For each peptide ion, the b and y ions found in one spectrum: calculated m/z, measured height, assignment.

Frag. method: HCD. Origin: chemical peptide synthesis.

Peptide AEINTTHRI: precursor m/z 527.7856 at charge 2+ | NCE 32
201.087 619 b2+
288.203 90 y2+
314.171 80 b3+
371.204 210 y6++
425.262 170 y3+
427.746 260 y7++
462.238 40 b8++
492.267 60 y8++
526.310 290 y4+
529.262 10 b5+
627.357 430 y5+
741.400 999 y6+
854.484 500 y7+
983.527 30 y8+

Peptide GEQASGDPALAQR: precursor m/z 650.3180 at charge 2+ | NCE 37
175.119 60 y1+
187.071 130 b2+
303.178 30 y2+
315.130 130 b3+
328.198 30 y6++
374.215 80 y3+
386.167 30 b4+
487.299 40 y4+
558.336 30 y5+
655.389 999 y6+
770.416 30 y7+
827.437 90 y8+
914.469 190 y9+
985.506 120 y10+

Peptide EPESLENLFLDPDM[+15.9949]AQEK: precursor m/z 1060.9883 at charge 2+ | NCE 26
147.113 20 y1+
227.103 20 b2+
276.155 60 y2+
356.145 20 b3+
404.214 60 y3+
475.251 80 y4+
556.261 100 b5+
622.286 90 y5+
685.304 70 b6+
799.347 70 b7+
834.366 999 y7+
912.431 230 b8+
949.393 789 y8+
996.467 60 y17++
1059.499 110 b9+
1062.477 470 y9+
1172.583 150 b10+
1209.546 619 y10+
1287.610 180 b11+
1436.673 180 y12+
1565.715 110 y13+